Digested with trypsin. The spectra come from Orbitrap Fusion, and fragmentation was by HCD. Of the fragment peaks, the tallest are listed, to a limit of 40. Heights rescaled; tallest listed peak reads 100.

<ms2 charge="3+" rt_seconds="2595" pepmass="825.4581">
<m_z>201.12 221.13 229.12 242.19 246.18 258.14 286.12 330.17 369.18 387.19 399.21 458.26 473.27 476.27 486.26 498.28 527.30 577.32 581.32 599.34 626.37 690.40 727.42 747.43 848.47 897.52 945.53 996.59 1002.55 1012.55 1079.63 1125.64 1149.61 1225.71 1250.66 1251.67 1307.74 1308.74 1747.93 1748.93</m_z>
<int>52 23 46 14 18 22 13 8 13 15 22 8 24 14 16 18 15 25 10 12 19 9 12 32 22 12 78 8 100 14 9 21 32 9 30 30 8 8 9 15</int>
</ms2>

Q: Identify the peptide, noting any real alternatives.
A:
1. VETGVLKPGMLVTFGPTGLTTEVK (0.99)

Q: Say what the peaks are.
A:
201.12,a2
229.12,b2
242.19,int(LK)
246.18,y2
258.14,int(TGV)
286.12,int(PGM)
330.17,b3
369.18,b4-H2O
387.19,b4
399.21,int(PGML)
458.26,y4-H2O
473.27,y9²⁺
476.27,y4
486.26,b5
498.28,int(PGMLV)
577.32,y5
599.34,b6
690.40,y6
747.43,y7
848.47,y8
945.53,y9
1002.55,y10
1012.55,b10
1125.64,b11
1149.61,y11
1250.66,y12
1251.67,y12+i
1307.74,b13-H2O
1308.74,b13-H2O+i
1747.93,y17
1748.93,y17+i